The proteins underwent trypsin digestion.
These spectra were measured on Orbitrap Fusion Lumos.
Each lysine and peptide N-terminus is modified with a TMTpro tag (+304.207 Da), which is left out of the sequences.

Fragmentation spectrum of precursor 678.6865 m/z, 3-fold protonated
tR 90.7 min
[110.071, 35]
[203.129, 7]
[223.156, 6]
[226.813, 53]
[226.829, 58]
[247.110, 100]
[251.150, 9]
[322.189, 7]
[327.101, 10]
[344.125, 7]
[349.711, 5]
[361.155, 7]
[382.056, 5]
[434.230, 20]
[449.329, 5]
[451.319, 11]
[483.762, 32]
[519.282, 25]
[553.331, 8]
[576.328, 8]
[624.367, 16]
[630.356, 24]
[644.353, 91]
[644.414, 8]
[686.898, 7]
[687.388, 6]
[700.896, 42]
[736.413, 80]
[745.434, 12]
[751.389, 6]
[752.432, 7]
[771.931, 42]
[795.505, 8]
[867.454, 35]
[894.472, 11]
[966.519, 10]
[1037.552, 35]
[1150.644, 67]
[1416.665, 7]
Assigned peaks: 247.110 = y(2), 361.155 = y(3), 553.331 = b(2), 624.367 = b(3), 752.432 = b(4), 867.454 = b(5), 966.519 = b(6), 1037.552 = b(7), 1150.644 = b(8), 644.353 = b(9)++, 700.896 = b(10)++, 736.413 = b(11)++, 771.931 = b(12)++, 894.472 = b(14)++, 344.125 = y(3)-NH3, 223.156 = internal-LH-CO, 251.150 = internal-LH, 322.189 = internal-ALH, 110.071 = Imm-H
Best match: TFAQDVALHIAAMNPM (prob. 99%)
PTMs: only the fixed ones; Calculated monoisotopic mass: 2033.0399 Da; Mass error: -1.1 ppm; Explained intensity: 66%; Cleavages seen: 13 of 15; From protein: Elongation factor Ts (tsf, P61331); Species: Bdellovibrio bacteriovorus; Residues the ladder does not order: T1-F2, P15-M16